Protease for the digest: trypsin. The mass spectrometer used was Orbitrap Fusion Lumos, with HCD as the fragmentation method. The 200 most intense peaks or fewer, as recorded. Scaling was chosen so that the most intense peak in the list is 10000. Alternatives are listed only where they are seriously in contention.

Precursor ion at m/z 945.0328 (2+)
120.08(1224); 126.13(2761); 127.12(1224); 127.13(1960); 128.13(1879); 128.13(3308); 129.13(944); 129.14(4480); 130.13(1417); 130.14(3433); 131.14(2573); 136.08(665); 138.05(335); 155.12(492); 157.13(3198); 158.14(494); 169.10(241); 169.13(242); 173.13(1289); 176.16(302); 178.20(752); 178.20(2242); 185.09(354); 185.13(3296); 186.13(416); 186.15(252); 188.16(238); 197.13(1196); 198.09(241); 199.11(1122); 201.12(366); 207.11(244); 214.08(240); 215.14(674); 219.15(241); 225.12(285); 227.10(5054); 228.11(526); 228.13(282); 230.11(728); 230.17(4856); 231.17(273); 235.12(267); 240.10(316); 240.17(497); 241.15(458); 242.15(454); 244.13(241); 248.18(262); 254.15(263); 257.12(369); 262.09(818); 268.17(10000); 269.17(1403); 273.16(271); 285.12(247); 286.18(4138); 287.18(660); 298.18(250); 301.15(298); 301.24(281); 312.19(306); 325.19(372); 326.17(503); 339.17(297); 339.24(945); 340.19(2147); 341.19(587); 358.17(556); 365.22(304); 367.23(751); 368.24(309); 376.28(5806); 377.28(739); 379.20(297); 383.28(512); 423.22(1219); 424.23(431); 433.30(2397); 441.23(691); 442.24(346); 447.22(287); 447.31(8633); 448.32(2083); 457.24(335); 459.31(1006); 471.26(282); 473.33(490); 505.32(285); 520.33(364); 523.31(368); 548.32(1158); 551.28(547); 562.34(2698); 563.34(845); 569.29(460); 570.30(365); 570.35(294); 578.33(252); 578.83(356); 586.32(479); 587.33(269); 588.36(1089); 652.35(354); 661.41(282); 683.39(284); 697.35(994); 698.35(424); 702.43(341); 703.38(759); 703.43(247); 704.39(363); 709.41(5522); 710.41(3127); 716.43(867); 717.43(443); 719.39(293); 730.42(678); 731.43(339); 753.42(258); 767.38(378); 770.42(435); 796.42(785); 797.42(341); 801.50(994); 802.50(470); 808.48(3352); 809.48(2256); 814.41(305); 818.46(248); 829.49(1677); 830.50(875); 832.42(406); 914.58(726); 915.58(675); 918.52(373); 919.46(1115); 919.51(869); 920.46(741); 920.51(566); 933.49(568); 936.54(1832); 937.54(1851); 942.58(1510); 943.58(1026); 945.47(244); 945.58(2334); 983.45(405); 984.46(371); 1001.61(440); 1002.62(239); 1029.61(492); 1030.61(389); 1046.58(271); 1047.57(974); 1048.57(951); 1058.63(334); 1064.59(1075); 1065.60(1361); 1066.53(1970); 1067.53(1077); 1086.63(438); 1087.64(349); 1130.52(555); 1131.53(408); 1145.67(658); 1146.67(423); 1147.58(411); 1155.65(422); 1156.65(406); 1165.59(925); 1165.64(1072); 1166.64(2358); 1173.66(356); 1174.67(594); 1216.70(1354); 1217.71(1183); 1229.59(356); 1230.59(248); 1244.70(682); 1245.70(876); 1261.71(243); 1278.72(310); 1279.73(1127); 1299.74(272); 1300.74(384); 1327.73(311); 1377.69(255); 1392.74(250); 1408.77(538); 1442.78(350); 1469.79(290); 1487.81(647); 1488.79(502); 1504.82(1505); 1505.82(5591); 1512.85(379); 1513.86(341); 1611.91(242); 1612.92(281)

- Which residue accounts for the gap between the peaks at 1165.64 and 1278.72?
  Gap of 113.08 observed, consistent with residue mass 113.08 for leucine or isoleucine (L/I).

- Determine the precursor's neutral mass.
  1888.051 Da, from (m/z − 1.00728) × 2.

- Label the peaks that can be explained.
  376.28 -> y1+ +K(+229.16), 447.31 -> y2+ +A, 562.34 -> y3+ +D, 709.41 -> y4+ +F, 808.48 -> y5+ +V, 936.54 -> y6+ +Q, 1064.59 -> y7+ +Q, 1165.64 -> y8+ +T, 1278.72 -> y9+ +L, 1504.82 -> y11+ +PE, 185.13 -> b2+ +AL, 286.18 -> b3+ +T, 1327.73 -> b12+, 918.52 -> y6-H2O+, 919.51 -> y6-NH3+, 1046.58 -> y7-H2O+, 1047.57 -> y7-NH3+, 1487.81 -> y11-NH3+, 268.17 -> b3-H2O+, 367.23 -> b4-H2O+, 157.13 -> a2+, 169.13 -> internal VP-CO, 173.13 -> internal TV-CO, 197.13 -> internal VP, 199.11 -> internal PE-CO, 201.12 -> internal TV, 215.14 -> internal LT, 227.10 -> internal PE, 228.13 -> internal QV, 230.11 -> internal TQ, 257.12 -> internal QQ, 298.18 -> internal TVP, 326.17 -> internal VPE, 340.19 -> internal PEL, 358.17 -> internal TQQ, 441.23 -> internal PELT, 457.24 -> internal TQQV, 471.26 -> internal LTQQ, 569.29 -> internal PELTQ, 697.35 -> internal PELTQQ, 120.08 -> imm. F, 230.17 -> tag ion, 126.13 -> reporter ion, 127.12 -> reporter ion, 127.13 -> reporter ion, 128.13 -> reporter ion, 128.13 -> reporter ion, 129.13 -> reporter ion, 129.14 -> reporter ion, 130.13 -> reporter ion, 130.14 -> reporter ion, 131.14 -> reporter ion, 158.14 -> a2+ iso1, 186.13 -> b2+ iso1, 228.11 -> internal PE iso1, 231.17 -> tag ion iso1, 269.17 -> b3-H2O+ iso1, 287.18 -> b3+ iso1, 341.19 -> internal PEL iso1, 368.24 -> b4-H2O+ iso1, 377.28 -> y1+ iso1, 442.24 -> internal PELT iso1, 448.32 -> y2+ iso1, 563.34 -> y3+ iso1, 698.35 -> internal PELTQQ iso1, 710.41 -> y4+ iso1, 809.48 -> y5+ iso1, 920.51 -> y6-NH3+ iso1, 937.54 -> y6+ iso1, 1048.57 -> y7-NH3+ iso1, 1065.60 -> y7+ iso1

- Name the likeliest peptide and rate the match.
  ALTVPELTQQVFDAK(+229.16) 99%

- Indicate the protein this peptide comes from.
  Tubulin beta-5 chain (Tubb5, P99024), residues 283 to 297.